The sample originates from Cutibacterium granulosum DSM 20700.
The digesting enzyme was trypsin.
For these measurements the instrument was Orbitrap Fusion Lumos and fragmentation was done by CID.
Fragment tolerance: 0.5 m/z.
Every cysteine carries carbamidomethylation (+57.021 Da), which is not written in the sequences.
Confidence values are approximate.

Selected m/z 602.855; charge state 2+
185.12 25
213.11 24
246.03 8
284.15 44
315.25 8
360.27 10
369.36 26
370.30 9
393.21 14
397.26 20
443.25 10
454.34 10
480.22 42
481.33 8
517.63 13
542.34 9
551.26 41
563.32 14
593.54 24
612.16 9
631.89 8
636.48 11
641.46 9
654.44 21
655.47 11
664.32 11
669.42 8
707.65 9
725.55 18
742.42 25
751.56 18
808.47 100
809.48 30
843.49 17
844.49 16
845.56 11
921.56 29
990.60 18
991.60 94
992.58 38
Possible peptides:
1. IGLIGSLASFAR, probability 0.99
Modified residues: none
Chemical formula: C55H93N15O15
Theoretical neutral mass: 1203.6976 Da
Intensity explained: 51%
Bonds covered: 8 of 11
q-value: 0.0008
From protein: DNA-directed RNA polymerase subunit beta (rpoB, U1GE03)
Position in protein: 480-491
Protein's organism: Cutibacterium granulosum
Termini: one end was not made by the enzyme
Fragment assignments: {"y(2)": 246.03, "b(3)": 284.15, "a(4)": 369.36, "y(3)": 393.21, "b(4)": 397.26, "b(5)": 454.34, "y(4)": 480.22, "y(4) 13C": 481.33, "y(5)": 551.26, "b(7)-18": 636.48, "b(7)": 654.44, "b(7) 13C": 655.47, "y(6)": 664.32, "b(8)": 725.55, "y(8)": 808.47, "y(8) 13C": 809.48, "y(9)": 921.56}